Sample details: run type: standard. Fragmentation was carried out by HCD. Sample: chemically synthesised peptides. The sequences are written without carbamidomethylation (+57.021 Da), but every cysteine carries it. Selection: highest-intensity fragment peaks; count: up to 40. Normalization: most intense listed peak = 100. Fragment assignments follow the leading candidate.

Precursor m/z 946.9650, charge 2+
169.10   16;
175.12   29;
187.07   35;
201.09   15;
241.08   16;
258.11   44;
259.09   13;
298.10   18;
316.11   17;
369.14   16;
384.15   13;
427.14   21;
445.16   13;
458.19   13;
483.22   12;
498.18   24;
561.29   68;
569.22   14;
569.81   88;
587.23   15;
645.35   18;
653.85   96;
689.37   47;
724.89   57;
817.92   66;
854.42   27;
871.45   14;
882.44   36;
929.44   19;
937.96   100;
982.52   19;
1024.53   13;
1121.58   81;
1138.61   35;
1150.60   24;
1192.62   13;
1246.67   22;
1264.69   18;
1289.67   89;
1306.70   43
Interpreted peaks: 169.10 int(AP); 175.12 y1; 187.07 int(EG); 201.09 int(EA); 241.08 b2-H2O; 258.11 int(GEA); 259.09 b2; 298.10 b3-H2O; 316.11 b3; 427.14 b4-H2O; 445.16 b4; 498.18 b5-H2O; 561.29 y12-NH3^2; 569.22 b6-H2O; 569.81 y12^2; 587.23 b6; 653.85 y14^2; 689.37 y15^2; 724.89 y16^2; 817.92 y18^2; 854.42 y9-NH3; 871.45 y9; 882.44 y19^2; 937.96 p-H2O^2; 1024.53 y11-NH3; 1121.58 y12-NH3; 1138.61 y12; 1192.62 y13-NH3; 1289.67 y14-NH3; 1306.70 y14
Candidate: EEGEAAPAPGLGGGSGPRQR
Confidence in the match: 90%
Modified residues: none; Calculated mass: 1891.9137 Da; Intensity explained: 87%; Precursor neutral mass: 1891.915 Da; Order not fixed by the main ion series: P7-A8, P9-L11, G12-Q19